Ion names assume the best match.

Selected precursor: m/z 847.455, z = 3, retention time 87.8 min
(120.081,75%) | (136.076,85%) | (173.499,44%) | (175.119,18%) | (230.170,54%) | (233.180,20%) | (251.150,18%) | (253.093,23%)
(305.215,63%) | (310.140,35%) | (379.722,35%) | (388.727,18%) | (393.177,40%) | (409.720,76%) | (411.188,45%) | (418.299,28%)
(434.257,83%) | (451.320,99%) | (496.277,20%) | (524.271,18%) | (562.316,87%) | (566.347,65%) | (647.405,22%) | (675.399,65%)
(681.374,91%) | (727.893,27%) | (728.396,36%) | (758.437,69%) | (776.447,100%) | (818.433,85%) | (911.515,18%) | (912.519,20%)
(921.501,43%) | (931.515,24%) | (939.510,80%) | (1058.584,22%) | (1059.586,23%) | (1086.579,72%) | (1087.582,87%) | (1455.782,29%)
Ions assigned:
776.447,b4+
451.320,y1+
681.374,y3+
562.316,b2+
1087.582,b6+ M+1
136.076,Y immonium
818.433,y4+
434.257,b1+
939.510,b5+
409.720,y4++
120.081,F immonium
1086.579,b6+
758.437,b4-H2O+
675.399,b3+
566.347,y2+
305.215,cleaved tag
411.188,internal PPDT
921.501,b5-H2O+
728.396,y10++ M+1
310.140,internal PPD
727.893,y10++
931.515,y5+
1059.586,a6+ M+1
253.093,internal HD
1058.584,a6+
647.405,a3+
912.519,a5+ M+1
251.150,internal LH
911.515,a5+
524.271,internal PPDTL
Best candidate: [+304.2071]-EQLTYFPPDTLLHDDK[+304.2071]
Match probability: 99%
Monoisotopic mass: 2539.3456 Da | Backbone bonds with an ion: 11 of 15 | Stretches of unproven order: P7-L11

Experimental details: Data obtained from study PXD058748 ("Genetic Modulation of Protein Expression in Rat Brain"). This one is from Rattus norvegicus. Conditions of this sample: material: whole brain. The digest was prepared with trypsin. Instrument: Orbitrap Fusion (fragmentation by HCD).